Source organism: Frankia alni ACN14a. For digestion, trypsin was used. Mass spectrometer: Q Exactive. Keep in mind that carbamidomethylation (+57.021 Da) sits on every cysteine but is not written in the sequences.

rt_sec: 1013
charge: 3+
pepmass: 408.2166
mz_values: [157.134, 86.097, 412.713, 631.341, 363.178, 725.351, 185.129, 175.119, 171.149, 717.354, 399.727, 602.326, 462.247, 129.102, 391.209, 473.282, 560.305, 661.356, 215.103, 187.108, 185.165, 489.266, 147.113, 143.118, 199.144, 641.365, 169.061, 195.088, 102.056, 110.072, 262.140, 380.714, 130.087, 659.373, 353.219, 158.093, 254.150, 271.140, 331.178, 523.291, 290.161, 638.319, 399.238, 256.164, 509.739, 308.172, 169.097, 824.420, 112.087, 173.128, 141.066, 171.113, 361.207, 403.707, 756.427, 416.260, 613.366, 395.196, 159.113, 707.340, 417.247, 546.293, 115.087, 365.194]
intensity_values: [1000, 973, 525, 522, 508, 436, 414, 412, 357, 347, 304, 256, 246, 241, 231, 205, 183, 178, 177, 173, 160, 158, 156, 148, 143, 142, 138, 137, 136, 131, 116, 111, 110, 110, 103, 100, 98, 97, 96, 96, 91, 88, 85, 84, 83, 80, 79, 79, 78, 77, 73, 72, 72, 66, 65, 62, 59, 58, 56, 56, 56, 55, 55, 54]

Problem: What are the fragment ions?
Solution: y1 +K = 147.113 | y3 +M(ox)T = 395.196 | y4 +K = 523.291 | y5 +D = 638.319 | y6 +S = 725.351 | y6++ = 363.178 | y7 +V = 824.420 | y7++ = 412.713 | y8++ +V = 462.247 | y1-H2O = 129.102 | y1-NH3 = 130.087 | y6-CH4SO = 661.356 | y6-H2O = 707.340 | y6-CH4SO++ = 331.178 | y7-CH4SO++ = 380.714 | y7-H2O++ = 403.707 | b2-H2O = 169.061 | a1 = 102.056 | imm(L/I) = 86.097

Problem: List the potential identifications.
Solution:
1. EGLVVSDKM(ox)TK 0.99
Probably co-isolated: VVGSGAGLR (2+), giving y1 = 175.119 | b2 = 199.144 | b3 = 256.164 | y4 = 416.260 | y5 = 473.282 | b8 = 641.365